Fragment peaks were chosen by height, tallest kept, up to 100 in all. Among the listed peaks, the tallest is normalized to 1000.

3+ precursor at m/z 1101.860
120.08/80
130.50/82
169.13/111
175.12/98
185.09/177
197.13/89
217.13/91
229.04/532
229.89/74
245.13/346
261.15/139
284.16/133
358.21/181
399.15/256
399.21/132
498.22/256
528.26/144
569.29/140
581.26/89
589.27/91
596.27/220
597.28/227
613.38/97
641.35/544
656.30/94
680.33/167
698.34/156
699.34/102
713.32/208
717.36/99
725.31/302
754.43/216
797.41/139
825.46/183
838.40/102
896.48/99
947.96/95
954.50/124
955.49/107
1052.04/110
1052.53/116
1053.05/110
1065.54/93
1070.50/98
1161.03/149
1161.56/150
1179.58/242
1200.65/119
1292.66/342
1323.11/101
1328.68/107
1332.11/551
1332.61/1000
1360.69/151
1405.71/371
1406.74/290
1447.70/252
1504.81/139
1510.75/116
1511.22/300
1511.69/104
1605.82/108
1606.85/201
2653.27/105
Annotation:
175.12 → y1
399.21 → y3
528.26 → y4
641.35 → y5
754.43 → y6
825.46 → y7
954.50 → y8
1200.65 → y10
1360.69 → y11
1447.70 → y12
1161.03 → y21(2+)
1332.11 → y25(2+)
185.09 → b2
284.16 → b3
896.48 → b9
1323.11 → y25-H2O(2+)
358.21 → internal PFL
120.08 → immonium F
1332.61 → y25(2+) iso1
What it could be:
1. SPVPFLPGTSPSADGPDSFSC(cam)VFEAILESHR (confidence 99%)
Monoisotopic mass: 3302.5554 Da | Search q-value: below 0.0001 | Protein: PH and SEC7 domain-containing protein 1 (PSD, A5PKW4) | Position in protein: 384-414 | Residues the ladder does not order: S1-P2, P4-L6, P7-T9, P11-F19, V22-F23, S29-H30

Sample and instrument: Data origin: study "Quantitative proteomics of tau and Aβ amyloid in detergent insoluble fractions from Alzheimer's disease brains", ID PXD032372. Derived from Homo sapiens. Recorded for this sample: material: frontal cortex; clinical group: Alzheimer's disease. Protein cleavage by trypsin. The measurements used Orbitrap Eclipse as the mass spectrometer and HCD for fragmentation.